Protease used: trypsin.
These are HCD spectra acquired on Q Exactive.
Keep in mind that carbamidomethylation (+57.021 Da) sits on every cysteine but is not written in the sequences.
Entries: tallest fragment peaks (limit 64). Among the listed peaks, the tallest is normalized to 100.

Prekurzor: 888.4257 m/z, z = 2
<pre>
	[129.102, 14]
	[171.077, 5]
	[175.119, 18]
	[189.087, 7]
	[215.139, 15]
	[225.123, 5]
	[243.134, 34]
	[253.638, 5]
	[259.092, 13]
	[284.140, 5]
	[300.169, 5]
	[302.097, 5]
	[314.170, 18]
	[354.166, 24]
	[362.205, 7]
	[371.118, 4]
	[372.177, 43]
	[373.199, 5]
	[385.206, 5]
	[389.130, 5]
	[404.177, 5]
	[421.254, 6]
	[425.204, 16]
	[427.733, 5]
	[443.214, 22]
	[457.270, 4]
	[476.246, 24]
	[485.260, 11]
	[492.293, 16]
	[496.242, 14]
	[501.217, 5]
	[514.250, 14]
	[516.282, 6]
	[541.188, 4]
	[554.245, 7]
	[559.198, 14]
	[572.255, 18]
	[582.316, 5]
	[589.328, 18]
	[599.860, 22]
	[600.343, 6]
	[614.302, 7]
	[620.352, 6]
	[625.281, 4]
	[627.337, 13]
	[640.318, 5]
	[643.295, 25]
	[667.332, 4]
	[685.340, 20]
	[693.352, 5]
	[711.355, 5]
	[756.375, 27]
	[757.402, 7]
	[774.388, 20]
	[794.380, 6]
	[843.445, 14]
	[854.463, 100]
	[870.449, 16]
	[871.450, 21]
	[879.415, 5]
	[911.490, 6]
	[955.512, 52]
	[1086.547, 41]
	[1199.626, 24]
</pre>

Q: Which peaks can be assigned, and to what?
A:
m/z 171.077: b(2)-H2O
m/z 175.119: y(1)
m/z 189.087: b(2)
m/z 302.097: int DGE
m/z 389.130: int SDGE
m/z 421.254: y(3)
m/z 492.293: y(4)
m/z 559.198: b(6)-H2O
m/z 620.352: y(5)
m/z 693.352: y(12)++
m/z 757.402: y(6)
m/z 794.380: y(14)++
m/z 854.463: y(7)
m/z 879.415: parent-H2O++
m/z 955.512: y(8)
m/z 1086.547: y(9)
m/z 1199.626: y(10)

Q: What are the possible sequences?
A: STSDGELMTPHQAFVR
ID confidence: 0.99
Other contenders: none close

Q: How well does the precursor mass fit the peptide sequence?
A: The expected m/z is 888.4227, making the error +3.4 ppm.

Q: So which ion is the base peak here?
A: The signal at m/z 854.463 is annotated y(7): the last 7 residues (PHQAFVR), charge 1+.

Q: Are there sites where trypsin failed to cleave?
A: It has none.

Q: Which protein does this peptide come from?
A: Dolichyl-diphosphooligosaccharide--protein glycosyltransferase subunit 2 (NEMVEDRAFT_v1g245416, A7SI16), residues 442 to 457.